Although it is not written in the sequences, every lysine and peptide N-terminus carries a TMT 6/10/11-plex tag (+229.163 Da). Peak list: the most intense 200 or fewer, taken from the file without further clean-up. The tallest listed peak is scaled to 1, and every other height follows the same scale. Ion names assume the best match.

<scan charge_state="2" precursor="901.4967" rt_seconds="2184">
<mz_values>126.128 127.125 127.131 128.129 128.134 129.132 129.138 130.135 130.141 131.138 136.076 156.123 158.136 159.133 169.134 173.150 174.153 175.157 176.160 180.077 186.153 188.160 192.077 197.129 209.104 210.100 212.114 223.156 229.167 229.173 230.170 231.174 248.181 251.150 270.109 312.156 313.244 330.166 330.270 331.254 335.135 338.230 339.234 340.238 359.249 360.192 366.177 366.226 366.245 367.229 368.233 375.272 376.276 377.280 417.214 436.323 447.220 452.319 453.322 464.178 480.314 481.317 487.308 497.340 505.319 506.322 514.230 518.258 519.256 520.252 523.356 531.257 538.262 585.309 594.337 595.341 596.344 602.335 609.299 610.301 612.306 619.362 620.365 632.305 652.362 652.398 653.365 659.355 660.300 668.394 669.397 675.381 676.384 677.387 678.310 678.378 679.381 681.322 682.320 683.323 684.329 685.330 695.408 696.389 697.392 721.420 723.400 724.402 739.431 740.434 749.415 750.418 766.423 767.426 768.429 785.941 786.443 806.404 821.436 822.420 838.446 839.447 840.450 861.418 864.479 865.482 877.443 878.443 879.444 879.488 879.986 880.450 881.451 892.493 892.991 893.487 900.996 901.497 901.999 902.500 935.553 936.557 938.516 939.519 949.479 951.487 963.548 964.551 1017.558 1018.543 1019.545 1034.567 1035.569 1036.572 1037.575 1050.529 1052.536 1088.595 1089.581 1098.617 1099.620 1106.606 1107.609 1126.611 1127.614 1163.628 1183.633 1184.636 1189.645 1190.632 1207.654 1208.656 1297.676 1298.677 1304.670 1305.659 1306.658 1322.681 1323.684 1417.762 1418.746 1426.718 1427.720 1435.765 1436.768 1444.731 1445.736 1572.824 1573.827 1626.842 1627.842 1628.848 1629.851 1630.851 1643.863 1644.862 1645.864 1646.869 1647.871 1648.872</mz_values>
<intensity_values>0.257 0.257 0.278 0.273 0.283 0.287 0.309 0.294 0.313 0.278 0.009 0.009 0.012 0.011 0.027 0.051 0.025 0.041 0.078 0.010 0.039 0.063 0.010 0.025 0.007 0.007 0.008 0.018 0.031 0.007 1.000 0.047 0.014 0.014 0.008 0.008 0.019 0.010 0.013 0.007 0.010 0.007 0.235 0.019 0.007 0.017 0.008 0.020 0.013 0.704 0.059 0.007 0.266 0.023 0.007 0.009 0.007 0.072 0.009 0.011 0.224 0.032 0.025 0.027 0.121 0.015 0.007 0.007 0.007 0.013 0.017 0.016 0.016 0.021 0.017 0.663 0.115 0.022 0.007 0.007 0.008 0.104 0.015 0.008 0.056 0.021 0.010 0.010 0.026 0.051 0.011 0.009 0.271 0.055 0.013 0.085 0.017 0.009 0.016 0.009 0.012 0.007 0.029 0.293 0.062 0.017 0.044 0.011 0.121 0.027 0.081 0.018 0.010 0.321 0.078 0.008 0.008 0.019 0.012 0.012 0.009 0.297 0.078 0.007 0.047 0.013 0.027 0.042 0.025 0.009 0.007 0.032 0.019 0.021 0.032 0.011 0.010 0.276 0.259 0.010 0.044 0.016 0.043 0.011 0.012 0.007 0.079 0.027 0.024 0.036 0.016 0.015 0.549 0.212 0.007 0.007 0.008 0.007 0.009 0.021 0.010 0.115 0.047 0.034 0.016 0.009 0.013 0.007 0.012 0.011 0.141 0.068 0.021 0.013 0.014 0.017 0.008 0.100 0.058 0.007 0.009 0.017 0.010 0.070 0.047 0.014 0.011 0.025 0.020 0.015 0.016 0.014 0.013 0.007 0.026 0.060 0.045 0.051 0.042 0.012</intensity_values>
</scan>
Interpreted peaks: y1 376.28 | y2 505.32 | y3 619.36 | y4 676.38 | y5 839.45 | y6 938.52 | y7 1035.57 | y8 1106.61 | y9 1207.65 | y10 1322.68 | y11 1435.77 | b1 367.23 | b2 480.31 | b3 595.34 | b4 696.39 | b5 767.43 | b6 864.48 | b7 963.55 | b8 1126.61 | b9 1183.63 | b10 1297.68 | b11 1426.72 | y1-NH3 359.25 | y2-H2O 487.31 | y3-NH3 602.34 | y4-NH3 659.36 | y5-H2O 821.44 | y5-NH3 822.42 | y7-H2O 1017.56 | y7-NH3 1018.54 | y8-H2O 1088.60 | y8-NH3 1089.58 | y9-H2O 1189.65 | y9-NH3 1190.63 | y10-H2O 1304.67 | y10-NH3 1305.66 | y11-H2O 1417.76 | y11-NH3 1418.75 | b4-H2O 678.38 | b5-H2O 749.42 | a1 339.23 | a2 452.32 | a4 668.39 | a5 739.43 | a7 935.55 | a8 1098.62 | prec-H2O 2+ 892.49 | prec-NH3 2+ 892.99 | prec 2+ 901.50 | internal PV-CO 169.13 | internal PV 197.13 | internal IDT-H2O 312.16 | internal IDT 330.17 | internal YGN 335.14 | internal PVY 360.19 | internal PVYG 417.21 | internal YGNE 464.18 | internal PVYGN 531.26 | internal PVYGNE 660.30 | immonium Y 136.08 | tag ion 230.17 | reporter ion 126.13 | reporter ion 127.13 | reporter ion 127.13 | reporter ion 128.13 | reporter ion 128.13 | reporter ion 129.13 | reporter ion 129.14 | reporter ion 130.14 | reporter ion 130.14 | reporter ion 131.14 | tag ion iso1 231.17 | a1 iso1 340.24 | b1 iso1 368.23 | y1 iso1 377.28 | a2 iso1 453.32 | b2 iso1 481.32 | y2 iso1 506.32 | b3 iso1 596.34 | y3 iso1 620.37 | a4 iso1 669.40 | y4 iso1 677.39 | b4-H2O iso1 679.38 | b4 iso1 697.39 | a5 iso1 740.43 | b5-H2O iso1 750.42 | b5 iso1 768.43 | y5 iso1 840.45 | b6 iso1 865.48 | prec-NH3 2+ iso1 893.49 | prec 2+ iso1 902.00 | prec 2+ iso2 902.50 | a7 iso1 936.56 | y6 iso1 939.52 | b7 iso1 964.55 | y7-NH3 iso1 1019.55 | y7 iso1 1036.57 | y7 iso2 1037.58 | a8 iso1 1099.62 | y8 iso1 1107.61 | b8 iso1 1127.61 | b9 iso1 1184.64 | y9 iso1 1208.66 | b10 iso1 1298.68 | y10-NH3 iso1 1306.66 | y10 iso1 1323.68 | b11 iso1 1427.72 | y11 iso1 1436.77
Suggested sequence: HIDTAPVYGNEK (prob. 99%)
Formula: C75[13C]8H130N18[15N]2O24 | Theoretical neutral mass: 1800.9776 Da | Intensity explained: 87% | Cleavages seen: 11 of 11 | Protein: LD24679p (Ar5, Q9VHX4) | Position in protein: 44-55 | Taxon: Drosophila melanogaster | Measured neutral mass: 1800.979 Da | Order not fixed by the main ion series: none

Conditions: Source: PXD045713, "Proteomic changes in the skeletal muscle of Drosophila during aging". The analysed material came from Drosophila melanogaster. Conditions of this sample: run type: fraction series; strain: w1118; material: thorax (skeletal muscle), male; mixed conditions: age 1 week and 8 weeks; fraction: 13. The sample was digested using trypsin. These are HCD spectra acquired on Orbitrap Fusion.